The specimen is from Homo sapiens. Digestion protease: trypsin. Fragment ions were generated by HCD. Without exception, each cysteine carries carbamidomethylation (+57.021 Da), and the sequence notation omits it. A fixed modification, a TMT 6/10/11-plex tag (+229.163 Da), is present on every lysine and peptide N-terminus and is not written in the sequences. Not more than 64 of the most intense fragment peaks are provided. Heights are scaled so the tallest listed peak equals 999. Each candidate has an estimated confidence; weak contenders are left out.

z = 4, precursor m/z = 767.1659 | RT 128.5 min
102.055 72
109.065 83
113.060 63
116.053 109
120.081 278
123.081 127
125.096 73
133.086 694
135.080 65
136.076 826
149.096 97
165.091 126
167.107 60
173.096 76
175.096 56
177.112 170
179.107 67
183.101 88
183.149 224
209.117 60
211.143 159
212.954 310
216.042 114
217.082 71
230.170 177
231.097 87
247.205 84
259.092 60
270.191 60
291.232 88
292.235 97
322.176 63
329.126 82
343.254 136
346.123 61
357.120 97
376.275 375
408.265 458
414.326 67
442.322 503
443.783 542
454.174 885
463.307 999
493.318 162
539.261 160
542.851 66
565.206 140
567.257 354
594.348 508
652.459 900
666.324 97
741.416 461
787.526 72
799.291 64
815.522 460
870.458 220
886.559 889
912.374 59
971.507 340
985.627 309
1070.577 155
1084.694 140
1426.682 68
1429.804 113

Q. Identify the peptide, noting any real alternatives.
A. LVPLYAVVSEEPIY(ph)IVTEFMSK
Confidence in the match: fairly confident, 95%

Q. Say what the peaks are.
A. immonium E 102.055, immonium F 120.081, immonium Y 136.076, internal PL-CO 183.149, internal PL 211.143, immonium Y(ph) 216.042, internal SE 217.082, tag ion 230.170, internal TE 231.097, internal EE 259.092, internal IY(ph)-CO 329.126, b1 343.254, internal SEE 346.123, internal IY(ph) 357.120, y1 376.275, a2 414.326, b2 442.322, internal PIY(ph) 454.174, y2 463.307, internal PIY(ph)I 567.257, y3 594.348, b4 652.459, internal PIY(ph)IV 666.324, y4 741.416, a5 787.526, b5 815.522, y5 870.458, b6 886.559, y6 971.507, b7 985.627, y7 1070.577, b8 1084.694, y9 1426.682, b11 1429.804

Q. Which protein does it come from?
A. Tyrosine-protein kinase Yes (YES1, P07947), residues 332 to 353.

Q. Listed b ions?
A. b1, b2, b4, b5, b6, b7, b8 and b11.

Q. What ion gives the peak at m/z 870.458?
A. m/z 870.458 corresponds to y5, i.e. the last 5 residues (EFMSK), charge 1+.